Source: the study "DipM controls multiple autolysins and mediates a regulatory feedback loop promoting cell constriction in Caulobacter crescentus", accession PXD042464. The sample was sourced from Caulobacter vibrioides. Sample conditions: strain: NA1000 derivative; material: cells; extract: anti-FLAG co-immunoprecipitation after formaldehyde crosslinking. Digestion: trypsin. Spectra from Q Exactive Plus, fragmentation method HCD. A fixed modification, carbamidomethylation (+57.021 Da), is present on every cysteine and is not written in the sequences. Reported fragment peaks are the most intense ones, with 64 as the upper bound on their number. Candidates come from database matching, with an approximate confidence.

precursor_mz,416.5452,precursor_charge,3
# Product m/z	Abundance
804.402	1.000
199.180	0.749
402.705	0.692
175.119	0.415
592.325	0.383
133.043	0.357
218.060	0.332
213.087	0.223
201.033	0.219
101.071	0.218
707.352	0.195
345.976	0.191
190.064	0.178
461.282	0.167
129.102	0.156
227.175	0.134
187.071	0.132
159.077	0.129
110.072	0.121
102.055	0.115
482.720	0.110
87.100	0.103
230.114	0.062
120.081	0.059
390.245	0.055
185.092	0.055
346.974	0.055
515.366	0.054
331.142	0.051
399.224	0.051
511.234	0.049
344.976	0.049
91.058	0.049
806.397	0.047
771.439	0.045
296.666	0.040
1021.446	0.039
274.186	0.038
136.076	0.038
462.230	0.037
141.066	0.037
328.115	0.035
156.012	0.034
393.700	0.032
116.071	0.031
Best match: IIGCPDMASKR (high)
Modifications: only the fixed ones; Calculated monoisotopic mass: 1246.6162 Da; Cleavages seen: 8 of 10; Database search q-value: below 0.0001; From protein: Phosphoribosylformylglycinamidine synthase subunit PurL (purL, Q9A5F0); Residues: 410-420; Measured neutral mass: 1246.614 Da
Peak assignments: y(1) = 175.119 | y(3) = 390.245 | y(4) = 461.282 | y(5) = 592.325 | y(5) 2+ = 296.666 | y(6) = 707.352 | y(7) = 804.402 | y(7) 2+ = 402.705 | y(8) 2+ = 482.720 | y(9) = 1021.446 | y(9) 2+ = 511.234 | b(2) = 227.175 | y(7)-H2O 2+ = 393.700 | a(2) = 199.180 | internal AS-H2O = 141.066 | internal AS = 159.077 | internal PD-CO = 185.092 | internal GC-CO = 190.064 | internal PD = 213.087 | internal GC = 218.060 | internal IGC = 331.142 | imm. C(cam) = 133.043